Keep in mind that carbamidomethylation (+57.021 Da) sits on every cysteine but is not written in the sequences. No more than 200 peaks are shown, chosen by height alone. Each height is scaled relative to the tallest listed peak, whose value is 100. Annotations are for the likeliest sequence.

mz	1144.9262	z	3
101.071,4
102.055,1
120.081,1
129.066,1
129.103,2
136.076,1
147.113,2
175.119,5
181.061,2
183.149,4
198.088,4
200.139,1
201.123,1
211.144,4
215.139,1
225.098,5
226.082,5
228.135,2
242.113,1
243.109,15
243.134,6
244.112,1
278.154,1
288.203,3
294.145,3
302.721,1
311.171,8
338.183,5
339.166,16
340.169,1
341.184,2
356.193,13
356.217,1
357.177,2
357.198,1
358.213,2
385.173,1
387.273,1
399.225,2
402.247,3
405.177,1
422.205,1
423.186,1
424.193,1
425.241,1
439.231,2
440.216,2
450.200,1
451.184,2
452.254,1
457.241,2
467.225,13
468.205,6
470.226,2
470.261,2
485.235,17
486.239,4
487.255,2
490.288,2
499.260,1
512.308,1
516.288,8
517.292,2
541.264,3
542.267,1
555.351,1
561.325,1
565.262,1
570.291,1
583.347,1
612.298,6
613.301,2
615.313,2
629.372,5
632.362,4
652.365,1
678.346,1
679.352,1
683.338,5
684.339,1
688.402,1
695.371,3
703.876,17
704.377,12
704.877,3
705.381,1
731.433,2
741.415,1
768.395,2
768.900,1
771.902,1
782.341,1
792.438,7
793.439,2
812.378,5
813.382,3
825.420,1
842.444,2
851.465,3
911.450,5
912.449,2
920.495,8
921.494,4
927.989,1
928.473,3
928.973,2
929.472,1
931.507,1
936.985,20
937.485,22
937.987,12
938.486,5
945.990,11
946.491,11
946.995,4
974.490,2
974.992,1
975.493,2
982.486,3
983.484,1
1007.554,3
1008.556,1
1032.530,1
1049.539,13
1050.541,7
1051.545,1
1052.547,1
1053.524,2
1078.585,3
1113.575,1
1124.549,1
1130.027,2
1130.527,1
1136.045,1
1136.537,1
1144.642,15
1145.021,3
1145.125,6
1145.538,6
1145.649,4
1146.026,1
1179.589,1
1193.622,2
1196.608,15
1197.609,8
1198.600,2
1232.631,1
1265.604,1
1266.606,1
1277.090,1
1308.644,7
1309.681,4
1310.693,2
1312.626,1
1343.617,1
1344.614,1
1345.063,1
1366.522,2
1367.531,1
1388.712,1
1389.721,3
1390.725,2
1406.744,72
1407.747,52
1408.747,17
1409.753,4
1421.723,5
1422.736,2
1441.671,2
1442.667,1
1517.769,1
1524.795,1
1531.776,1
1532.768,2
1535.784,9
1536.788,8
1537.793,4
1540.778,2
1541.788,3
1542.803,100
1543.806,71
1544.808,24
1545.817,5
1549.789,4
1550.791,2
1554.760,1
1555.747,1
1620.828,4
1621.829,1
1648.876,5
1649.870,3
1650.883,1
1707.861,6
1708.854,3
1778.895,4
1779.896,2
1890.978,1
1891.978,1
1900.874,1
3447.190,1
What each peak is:
| m/z | ion |
|---|---|
| 101.07 | immonium Q |
| 102.06 | immonium E |
| 120.08 | immonium F |
| 136.08 | immonium Y |
| 175.12 | y1 |
| 288.20 | y2 |
| 339.17 | int(NLE-H2O) |
| 340.17 | int(NLE-H2O) 13C |
| 356.19 | int(QNL) |
| 357.18 | int(NLE) |
| 357.20 | int(QNL) 13C |
| 358.21 | int(PLF) |
| 402.25 | y3 |
| 405.18 | int(FEQ) |
| 485.24 | int(QNLE) |
| 486.24 | int(QNLE) 13C |
| 487.26 | int(EPLF) |
| 499.26 | y4-NH3 |
| 516.29 | y4 |
| 517.29 | y4 13C |
| 615.31 | int(PLFEQ) |
| 629.37 | y5 |
| 703.88 | y11^2 |
| 704.38 | y11^2 13C |
| 704.88 | y11^2 13C2 |
| 705.38 | y11^2 13C3 |
| 768.40 | y12^2 |
| 768.90 | y12^2 13C |
| 792.44 | y6 |
| 793.44 | y6 13C |
| 920.50 | y7 |
| 921.49 | y7 13C |
| 936.99 | y15-H2O^2 |
| 937.49 | y15-H2O^2 13C |
| 937.99 | y15-H2O^2 13C2 |
| 938.49 | y15-H2O^2 13C3 |
| 945.99 | y15^2 |
| 946.49 | y15^2 13C |
| 947.00 | y15^2 13C2 |
| 1049.54 | y8 |
| 1050.54 | y8 13C |
| 1051.55 | y8 13C2 |
| 1052.55 | y8 13C3 |
| 1179.59 | y9-NH3 |
| 1196.61 | y9 |
| 1197.61 | y9 13C |
| 1309.68 | y10 |
| 1310.69 | y10 13C |
| 1389.72 | y11-NH3 |
| 1390.73 | y11-NH3 13C |
| 1406.74 | y11 |
| 1407.75 | y11 13C |
| 1408.75 | y11 13C2 |
| 1409.75 | y11 13C3 |
| 1517.77 | y12-H2O |
| 1535.78 | y12 |
| 1536.79 | y12 13C |
| 1537.79 | y12 13C2 |
| 1620.83 | b27-NH3^2 |
| 1648.88 | y13 |
| 1649.87 | y13 13C |
| 1650.88 | y13 13C2 |
| 1890.98 | y15 |
| 1891.98 | y15 13C |
Proposed sequence: WTLLQEQGTKTVRQNLEPLFEQYINNLR picked at isotope +1
Estimated probability: 0.25
Competing matches: WTLLQ(deam)EQGTKTVRQNLEPLFEQYINNLR 0.20; WTLLQEQ(deam)GTKTVRQNLEPLFEQYINNLR 0.15; WTLLQEQGTKTVRQN(deam)LEPLFEQYINNLR 0.15
Neutral mass: 3431.757 Da (M+1 peak)

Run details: Source species: Homo sapiens. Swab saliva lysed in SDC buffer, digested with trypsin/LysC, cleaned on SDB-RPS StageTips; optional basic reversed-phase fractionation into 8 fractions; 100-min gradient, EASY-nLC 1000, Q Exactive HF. Sample conditions: material: saliva; clinical group: healthy; fraction: 5. Digestion: trypsin. Method used for fragmentation: HCD.